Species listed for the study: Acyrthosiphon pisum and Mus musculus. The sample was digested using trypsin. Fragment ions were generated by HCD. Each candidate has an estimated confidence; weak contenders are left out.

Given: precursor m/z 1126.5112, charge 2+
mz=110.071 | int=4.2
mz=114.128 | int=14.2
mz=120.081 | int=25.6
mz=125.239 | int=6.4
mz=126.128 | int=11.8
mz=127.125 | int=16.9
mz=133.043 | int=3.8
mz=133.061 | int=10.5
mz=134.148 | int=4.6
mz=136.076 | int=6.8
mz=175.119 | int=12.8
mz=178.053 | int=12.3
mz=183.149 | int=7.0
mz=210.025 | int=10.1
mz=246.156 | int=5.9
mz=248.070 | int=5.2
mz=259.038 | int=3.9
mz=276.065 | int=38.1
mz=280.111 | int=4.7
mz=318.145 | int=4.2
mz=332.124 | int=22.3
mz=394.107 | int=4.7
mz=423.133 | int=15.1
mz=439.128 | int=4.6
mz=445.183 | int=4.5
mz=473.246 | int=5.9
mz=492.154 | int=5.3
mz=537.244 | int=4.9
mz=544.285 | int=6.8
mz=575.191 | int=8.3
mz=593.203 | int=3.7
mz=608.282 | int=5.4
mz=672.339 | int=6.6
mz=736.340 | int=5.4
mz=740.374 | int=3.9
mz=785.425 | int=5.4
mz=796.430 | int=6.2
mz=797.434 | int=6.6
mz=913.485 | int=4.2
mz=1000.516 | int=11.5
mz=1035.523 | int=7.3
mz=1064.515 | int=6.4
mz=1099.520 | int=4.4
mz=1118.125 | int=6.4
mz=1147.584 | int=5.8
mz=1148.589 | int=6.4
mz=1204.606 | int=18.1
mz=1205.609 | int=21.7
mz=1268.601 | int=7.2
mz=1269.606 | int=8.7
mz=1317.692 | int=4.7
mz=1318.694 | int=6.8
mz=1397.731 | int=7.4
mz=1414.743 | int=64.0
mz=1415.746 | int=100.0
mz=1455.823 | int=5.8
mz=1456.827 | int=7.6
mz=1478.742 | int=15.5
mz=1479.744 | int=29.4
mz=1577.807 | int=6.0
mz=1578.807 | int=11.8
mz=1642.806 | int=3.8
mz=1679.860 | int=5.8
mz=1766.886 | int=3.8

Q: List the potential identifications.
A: DC[Carbamidomethyl]FSTYPLGFSQLQASQM[Oxidation]R
Confidence: 99%

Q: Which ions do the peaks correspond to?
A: 120.081 = imm F, 133.043 = imm C(cam), 136.076 = imm Y, 175.119 = y1, 248.070 = a2, 276.065 = b2, 423.133 = b3, 473.246 = y4-CH4SO, 492.154 = b4-H2O, 537.244 = y4, 544.285 = y5-CH4SO, 593.203 = b5-H2O, 608.282 = y5, 672.339 = y6-CH4SO, 736.340 = y6, 785.425 = y7-CH4SO, 913.485 = y8-CH4SO, 1000.516 = y9-CH4SO, 1064.515 = y9, 1147.584 = y10-CH4SO, 1148.589 = y10-CH4SO isotope, 1204.606 = y11-CH4SO, 1205.609 = y11-CH4SO isotope, 1268.601 = y11, 1269.606 = y11 isotope, 1317.692 = y12-CH4SO, 1318.694 = y12-CH4SO isotope, 1414.743 = y13-CH4SO, 1415.746 = y13-CH4SO isotope, 1478.742 = y13, 1577.807 = y14-CH4SO

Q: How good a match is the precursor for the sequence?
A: By calculation the m/z is 1126.5092, which means an error of +1.8 ppm.

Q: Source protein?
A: LETM1 domain-containing protein 1 (Letmd1, Q924L1, Mus musculus), residues 237 to 255.

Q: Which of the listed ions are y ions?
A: y1, y4, y5, y6, y9, y11 and y13.

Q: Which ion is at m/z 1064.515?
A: That's y9 at m/z 1064.515, in other words the last 9 residues (SQLQASQMR), charge 1+.